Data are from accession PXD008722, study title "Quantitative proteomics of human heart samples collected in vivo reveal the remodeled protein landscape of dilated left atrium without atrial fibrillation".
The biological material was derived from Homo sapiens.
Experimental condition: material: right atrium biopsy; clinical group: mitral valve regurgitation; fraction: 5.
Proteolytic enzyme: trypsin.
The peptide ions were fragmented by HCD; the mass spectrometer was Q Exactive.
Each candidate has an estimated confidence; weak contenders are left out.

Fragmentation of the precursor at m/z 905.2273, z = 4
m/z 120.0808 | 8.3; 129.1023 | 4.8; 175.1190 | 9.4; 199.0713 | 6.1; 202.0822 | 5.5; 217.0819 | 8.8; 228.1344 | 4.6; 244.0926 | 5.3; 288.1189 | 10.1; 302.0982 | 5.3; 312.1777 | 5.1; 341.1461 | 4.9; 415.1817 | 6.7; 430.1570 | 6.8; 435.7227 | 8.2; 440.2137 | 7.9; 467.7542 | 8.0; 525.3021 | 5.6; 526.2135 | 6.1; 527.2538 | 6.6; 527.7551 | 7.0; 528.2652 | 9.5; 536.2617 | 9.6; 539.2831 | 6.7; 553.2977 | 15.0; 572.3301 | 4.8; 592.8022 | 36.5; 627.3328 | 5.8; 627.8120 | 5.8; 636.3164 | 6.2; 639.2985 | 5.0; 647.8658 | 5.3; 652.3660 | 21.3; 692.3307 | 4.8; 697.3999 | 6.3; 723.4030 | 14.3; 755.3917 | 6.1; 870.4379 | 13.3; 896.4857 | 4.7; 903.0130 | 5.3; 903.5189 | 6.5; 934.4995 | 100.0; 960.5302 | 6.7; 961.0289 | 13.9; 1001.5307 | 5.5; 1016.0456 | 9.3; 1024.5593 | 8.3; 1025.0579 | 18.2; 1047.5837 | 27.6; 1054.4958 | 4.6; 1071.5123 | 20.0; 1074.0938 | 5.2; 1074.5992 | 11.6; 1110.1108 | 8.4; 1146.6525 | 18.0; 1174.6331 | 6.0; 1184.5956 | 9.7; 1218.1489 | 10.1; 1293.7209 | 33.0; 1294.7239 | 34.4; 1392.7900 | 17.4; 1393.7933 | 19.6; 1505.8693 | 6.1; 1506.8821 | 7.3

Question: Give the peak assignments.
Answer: 175.12 [y1 +R], 312.18 [y2 +H], 572.33 [y4 +FI], 934.50 [y7 +PHQ], 467.75 [y7^2+], 1047.58 [y8 +I], 1146.65 [y9 +V], 1293.72 [y10 +F], 1392.79 [y11 +V], 1505.87 [y12 +L], 903.01 [y15^2+ +ADL], 960.53 [y16^2+ +D], 1024.56 [y17^2+ +Q], 1074.09 [y18^2+ +V], 553.30 [b5], 652.37 [b6 +V], 723.40 [b7 +A], 870.44 [b8 +M[Oxidation]], 1071.51 [b10 +SN], 1184.60 [b11 +L], 1016.05 [y17-NH3^2+], 1054.50 [b10-NH3], 525.30 [a5], 199.07 [int. SE-H2O], 202.08 [int. SN], 217.08 [int. SE], 228.13 [int. NL], 244.09 [int. EN], 288.12 [int. SEA], 302.10 [int. DAD], 341.15 [int. PEN], 415.18 [int. DADL], 430.16 [int. QDAD], 440.21 [int. PENV], 539.28 [int. PENVV], 120.08 [immonium F], 903.52 [y15^2+ isotope], 961.03 [y16^2+ isotope], 1025.06 [y17^2+ isotope], 1074.60 [y18^2+ isotope], 1294.72 [y10 isotope], 1393.79 [y11 isotope], 1506.88 [y12 isotope]

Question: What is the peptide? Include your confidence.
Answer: LPENVVAM[Oxidation]SNLSEAVQDADLLVFVIPHQFIHR
Confidence: strong
Competing matches: n/a